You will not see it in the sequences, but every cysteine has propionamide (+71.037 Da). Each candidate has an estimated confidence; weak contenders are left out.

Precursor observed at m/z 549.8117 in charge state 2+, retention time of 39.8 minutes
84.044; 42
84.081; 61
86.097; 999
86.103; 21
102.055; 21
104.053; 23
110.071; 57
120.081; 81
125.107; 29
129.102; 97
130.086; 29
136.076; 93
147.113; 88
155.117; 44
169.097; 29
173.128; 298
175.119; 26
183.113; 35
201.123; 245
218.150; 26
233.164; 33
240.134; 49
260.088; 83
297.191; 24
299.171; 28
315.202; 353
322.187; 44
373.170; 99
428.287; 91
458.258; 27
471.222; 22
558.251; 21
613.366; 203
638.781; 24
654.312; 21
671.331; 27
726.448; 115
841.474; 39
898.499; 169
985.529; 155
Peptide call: LSGDLGQLPAK [firm, 99%]
Mods: none; Monoisotopic mass: 1097.6081 Da; Precursor mass error: +0.7 ppm; Share of listed intensity explained: 86%; Backbone bonds with an ion: 9 of 10; Neutral mass: 1097.609 Da; Stretches of unproven order: G6-Q7
Matched peaks:
mz,ion
84.04,imm Q-NH3
84.08,imm K-NH3
86.10,imm L/I
129.10,y1-H2O
130.09,y1-NH3
147.11,y1
169.10,int(PA)
173.13,a2
183.11,b2-H2O
201.12,b2
218.15,y2
240.13,b3-H2O
260.09,int(SGD)
297.19,y3-H2O
299.17,int(LGQ)
315.20,y3
373.17,b4
428.29,y4
613.37,y6
654.31,b7-NH3
671.33,b7
726.45,y7
841.47,y8
898.50,y9
985.53,y10

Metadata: Organism: Bos taurus. The sample: strain: German Holstein; material: kidney cortex and medulla; medium: total mixed ration, 15% crude protein. The protease used was trypsin. Data were collected on Q Exactive HF.